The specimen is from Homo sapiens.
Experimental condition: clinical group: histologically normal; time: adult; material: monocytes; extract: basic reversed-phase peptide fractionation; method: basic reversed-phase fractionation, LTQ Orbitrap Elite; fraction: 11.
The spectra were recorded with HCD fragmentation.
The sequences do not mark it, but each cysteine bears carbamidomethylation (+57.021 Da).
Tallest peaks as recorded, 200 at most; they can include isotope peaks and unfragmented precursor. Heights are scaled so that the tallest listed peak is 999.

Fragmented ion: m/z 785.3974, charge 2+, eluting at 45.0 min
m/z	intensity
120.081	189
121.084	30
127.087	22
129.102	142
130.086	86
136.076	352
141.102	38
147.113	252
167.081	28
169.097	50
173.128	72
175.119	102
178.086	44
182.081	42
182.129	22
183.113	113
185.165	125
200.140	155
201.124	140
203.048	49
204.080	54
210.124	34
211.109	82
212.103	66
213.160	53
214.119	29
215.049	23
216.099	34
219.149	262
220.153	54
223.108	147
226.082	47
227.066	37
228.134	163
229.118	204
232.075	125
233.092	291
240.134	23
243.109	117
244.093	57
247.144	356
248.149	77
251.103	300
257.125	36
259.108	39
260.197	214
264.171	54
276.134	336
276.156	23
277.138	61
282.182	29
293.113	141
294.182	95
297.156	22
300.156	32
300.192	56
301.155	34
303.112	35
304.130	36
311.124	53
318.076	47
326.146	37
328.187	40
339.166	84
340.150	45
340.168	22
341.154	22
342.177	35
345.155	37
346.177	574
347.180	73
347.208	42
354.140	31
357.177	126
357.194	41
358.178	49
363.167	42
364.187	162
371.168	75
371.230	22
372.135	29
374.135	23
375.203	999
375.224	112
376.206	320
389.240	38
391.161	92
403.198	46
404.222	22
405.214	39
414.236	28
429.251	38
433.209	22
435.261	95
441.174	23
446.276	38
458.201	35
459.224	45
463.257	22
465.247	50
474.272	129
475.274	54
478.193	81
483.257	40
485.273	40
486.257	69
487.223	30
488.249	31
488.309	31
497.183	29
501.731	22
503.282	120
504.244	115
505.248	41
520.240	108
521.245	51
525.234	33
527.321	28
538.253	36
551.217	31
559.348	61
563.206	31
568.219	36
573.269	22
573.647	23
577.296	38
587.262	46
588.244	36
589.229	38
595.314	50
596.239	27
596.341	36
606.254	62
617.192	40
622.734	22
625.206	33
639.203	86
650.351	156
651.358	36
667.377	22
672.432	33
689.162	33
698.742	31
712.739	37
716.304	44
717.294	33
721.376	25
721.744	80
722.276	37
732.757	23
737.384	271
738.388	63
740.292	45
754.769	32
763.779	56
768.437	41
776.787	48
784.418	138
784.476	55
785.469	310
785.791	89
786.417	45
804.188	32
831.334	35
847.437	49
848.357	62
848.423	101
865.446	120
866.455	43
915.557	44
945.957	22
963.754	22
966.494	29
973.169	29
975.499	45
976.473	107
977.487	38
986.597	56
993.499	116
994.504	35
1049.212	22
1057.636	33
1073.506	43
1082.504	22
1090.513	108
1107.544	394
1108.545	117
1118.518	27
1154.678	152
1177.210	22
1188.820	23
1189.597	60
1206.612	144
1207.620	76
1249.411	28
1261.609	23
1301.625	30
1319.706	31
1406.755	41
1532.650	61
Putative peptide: YSLVNQQSFQDIK
Estimated confidence: 0.99
Modifications: none; Monoisotopic mass: 1568.7835 Da; Mass error: -2.1 ppm; Intensity explained: 48%; Cleavages seen: 11 of 12
Fragment annotation:
| m/z | ion |
|---|---|
| 120.081 | imm F |
| 121.084 | imm F isotope |
| 129.102 | y1-H2O |
| 130.086 | y1-NH3 |
| 136.076 | imm Y |
| 147.113 | y1 |
| 173.128 | int SL-CO |
| 183.113 | int SL-H2O |
| 185.165 | int LV-CO |
| 201.124 | int SL |
| 213.160 | int LV |
| 214.119 | int VN |
| 216.099 | int QS |
| 223.108 | a2 |
| 229.118 | int DI |
| 233.092 | b2-H2O |
| 243.109 | int NQ |
| 244.093 | int QD |
| 251.103 | b2 |
| 257.125 | int QQ |
| 260.197 | y2 |
| 276.134 | int FQ |
| 277.138 | int FQ isotope |
| 282.182 | int SLV-H2O |
| 300.192 | int SLV |
| 342.177 | int VNQ |
| 345.155 | int QSF-H2O |
| 346.177 | b3-H2O |
| 347.180 | b3-H2O isotope |
| 357.177 | int QDI |
| 358.178 | int QDI isotope |
| 363.167 | int QSF |
| 364.187 | b3 |
| 371.168 | int NQQ |
| 375.224 | y3 |
| 391.161 | int FQD |
| 414.236 | int SLVN |
| 435.261 | a4 |
| 458.201 | int NQQS |
| 463.257 | b4 |
| 478.193 | int SFQD |
| 485.273 | y4-H2O |
| 486.257 | y4-NH3 |
| 488.249 | y8-H2O^2+ |
| 503.282 | y4 |
| 504.244 | int FQDI |
| 505.248 | int FQDI isotope |
| 577.296 | b5 |
| 650.351 | y5 |
| 651.358 | y5 isotope |
| 737.384 | y6 |
| 738.388 | y6 isotope |
| 847.437 | y7-H2O |
| 848.423 | y7-NH3 |
| 865.446 | y7 |
| 866.455 | y7 isotope |
| 975.499 | y8-H2O |
| 976.473 | y8-NH3 |
| 993.499 | y8 |
| 994.504 | y8 isotope |
| 1090.513 | y9-NH3 |
| 1107.544 | y9 |
| 1108.545 | y9 isotope |
| 1189.597 | y10-NH3 |
| 1206.612 | y10 |
| 1207.620 | y10 isotope |
| 1319.706 | y11 |